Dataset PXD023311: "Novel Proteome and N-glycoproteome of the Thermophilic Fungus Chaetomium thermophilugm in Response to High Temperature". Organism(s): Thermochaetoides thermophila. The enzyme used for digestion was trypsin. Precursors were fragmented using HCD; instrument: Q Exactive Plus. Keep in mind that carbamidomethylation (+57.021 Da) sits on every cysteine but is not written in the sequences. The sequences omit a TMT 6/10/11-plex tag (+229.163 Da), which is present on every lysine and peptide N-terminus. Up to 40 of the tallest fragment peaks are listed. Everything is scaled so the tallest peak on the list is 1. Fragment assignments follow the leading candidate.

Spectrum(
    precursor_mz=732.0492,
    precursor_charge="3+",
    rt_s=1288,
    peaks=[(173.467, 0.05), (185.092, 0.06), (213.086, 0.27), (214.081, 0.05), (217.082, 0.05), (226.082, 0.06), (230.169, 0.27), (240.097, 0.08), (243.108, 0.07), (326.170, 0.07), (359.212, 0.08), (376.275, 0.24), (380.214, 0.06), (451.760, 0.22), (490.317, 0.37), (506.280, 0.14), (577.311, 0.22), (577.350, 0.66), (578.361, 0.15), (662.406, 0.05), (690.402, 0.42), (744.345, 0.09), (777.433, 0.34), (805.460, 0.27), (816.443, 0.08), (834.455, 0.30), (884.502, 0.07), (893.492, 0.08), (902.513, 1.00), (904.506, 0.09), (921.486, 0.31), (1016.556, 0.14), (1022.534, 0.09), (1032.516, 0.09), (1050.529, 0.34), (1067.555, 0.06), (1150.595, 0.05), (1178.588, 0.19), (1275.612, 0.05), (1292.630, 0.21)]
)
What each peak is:
| m/z | ion |
|---|---|
| 376.28 | y(1) +K |
| 490.32 | y(2) +N |
| 577.35 | y(3) +S |
| 805.46 | y(5) +DL |
| 902.51 | y(6) +P |
| 451.76 | y(6)^2+ |
| 1016.56 | y(7) +N |
| 359.21 | b(1) +E |
| 506.28 | b(2) +F |
| 690.40 | b(4) +AL |
| 777.43 | b(5) +S |
| 834.46 | b(6) +G |
| 921.49 | b(7) +S |
| 1050.53 | b(8) +E |
| 1178.59 | b(9) +Q |
| 1292.63 | b(10) +N |
| 884.50 | y(6)-18 |
| 816.44 | b(6)-18 |
| 1032.52 | b(8)-18 |
| 1275.61 | b(10)-17 |
| 662.41 | a(4) |
| 893.49 | a(7) |
| 1022.53 | a(8) |
| 1150.60 | a(9) |
| 185.09 | PD-28 internal |
| 213.09 | PD internal |
| 217.08 | SE internal |
| 243.11 | QN internal |
| 326.17 | PDL internal |
| 230.17 | cleaved tag |
Peptide candidates:
1. EFALSGSEQNPDLSNK 0.99
Modified residues: only the fixed ones | Theoretical neutral mass: 2193.1319 Da | Precursor mass error: -2.8 ppm | Intensity explained: 88% | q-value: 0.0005 | Residues the ladder does not order: A3-L4, D12-L13